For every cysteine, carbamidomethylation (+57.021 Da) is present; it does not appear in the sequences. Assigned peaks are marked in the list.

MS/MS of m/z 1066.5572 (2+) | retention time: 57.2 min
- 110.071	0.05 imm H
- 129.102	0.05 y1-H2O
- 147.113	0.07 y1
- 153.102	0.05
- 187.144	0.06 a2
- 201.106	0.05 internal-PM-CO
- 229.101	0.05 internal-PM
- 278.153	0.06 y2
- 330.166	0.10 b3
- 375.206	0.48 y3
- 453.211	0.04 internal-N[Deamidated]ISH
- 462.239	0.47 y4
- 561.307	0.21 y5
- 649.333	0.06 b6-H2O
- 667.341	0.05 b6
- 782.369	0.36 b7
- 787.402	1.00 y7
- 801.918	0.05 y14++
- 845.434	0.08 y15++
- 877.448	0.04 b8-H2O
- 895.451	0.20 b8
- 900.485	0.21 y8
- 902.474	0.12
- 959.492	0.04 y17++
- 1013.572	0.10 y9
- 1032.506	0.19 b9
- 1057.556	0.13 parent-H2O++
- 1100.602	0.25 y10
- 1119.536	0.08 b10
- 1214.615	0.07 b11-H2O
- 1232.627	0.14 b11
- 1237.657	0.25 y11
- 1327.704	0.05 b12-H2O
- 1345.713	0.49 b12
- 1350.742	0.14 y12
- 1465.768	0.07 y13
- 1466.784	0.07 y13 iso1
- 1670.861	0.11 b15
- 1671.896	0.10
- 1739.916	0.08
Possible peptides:
#1 TLN[Deamidated]ISHDLHSLLPEVSPMK 0.99
Elemental formula: C94H154N24O30S; Calculated mass: 2131.0983 Da; Precursor mass error: +0.7 ppm; Bonds covered: 16 of 18; Organism: Homo sapiens; Neutral mass: 2131.100 Da; Stretches of unproven order: T1-L2, P13-E14

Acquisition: This one is from Homo sapiens. Digestion protease: trypsin. Peptide fragmentation: HCD.